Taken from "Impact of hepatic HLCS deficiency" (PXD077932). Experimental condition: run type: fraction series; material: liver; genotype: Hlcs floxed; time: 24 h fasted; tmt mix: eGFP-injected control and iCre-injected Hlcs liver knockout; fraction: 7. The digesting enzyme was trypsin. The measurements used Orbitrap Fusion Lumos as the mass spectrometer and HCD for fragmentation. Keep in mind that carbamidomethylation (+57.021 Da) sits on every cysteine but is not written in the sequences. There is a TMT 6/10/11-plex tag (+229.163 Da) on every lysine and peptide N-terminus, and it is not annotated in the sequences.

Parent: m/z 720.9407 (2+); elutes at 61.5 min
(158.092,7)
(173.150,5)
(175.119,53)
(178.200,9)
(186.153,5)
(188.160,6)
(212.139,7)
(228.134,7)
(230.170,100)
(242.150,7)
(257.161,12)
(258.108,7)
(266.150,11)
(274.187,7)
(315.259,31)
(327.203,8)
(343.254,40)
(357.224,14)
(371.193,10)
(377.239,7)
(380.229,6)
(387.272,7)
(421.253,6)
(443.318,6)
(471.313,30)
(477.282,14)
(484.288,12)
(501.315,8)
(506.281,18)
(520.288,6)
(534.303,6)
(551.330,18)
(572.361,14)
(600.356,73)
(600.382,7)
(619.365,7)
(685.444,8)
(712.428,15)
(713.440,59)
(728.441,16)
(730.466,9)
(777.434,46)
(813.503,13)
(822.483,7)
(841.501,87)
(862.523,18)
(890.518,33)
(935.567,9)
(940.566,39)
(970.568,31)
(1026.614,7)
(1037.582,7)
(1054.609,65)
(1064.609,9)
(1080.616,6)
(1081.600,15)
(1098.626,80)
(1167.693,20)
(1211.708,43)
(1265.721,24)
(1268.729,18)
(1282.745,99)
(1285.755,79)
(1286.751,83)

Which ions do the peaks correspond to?
175.119: y1
274.187: y2
387.272: y3
501.315: y4
600.382: y5
728.441: y6
970.568: y8
1098.626: y9
343.254: b1
471.313: b2
600.356: b3
713.440: b4
841.501: b5
940.566: b6
1054.609: b7
1167.693: b8
158.092: y1-17
257.161: y2-17
484.288: y4-17
1080.616: y9-18
1081.600: y9-17
1037.582: b7-17
315.259: a1
443.318: a2
572.361: a3
685.444: a4
813.503: a5
1026.614: a7
712.428: precursor-17^2
228.134: QV internal
242.150: LQ internal
258.108: QE internal
327.203: VNL internal
371.193: QEL internal
230.170: cleaved tag

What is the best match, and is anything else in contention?
LQELQVNLVR
Assignment confidence: 0.99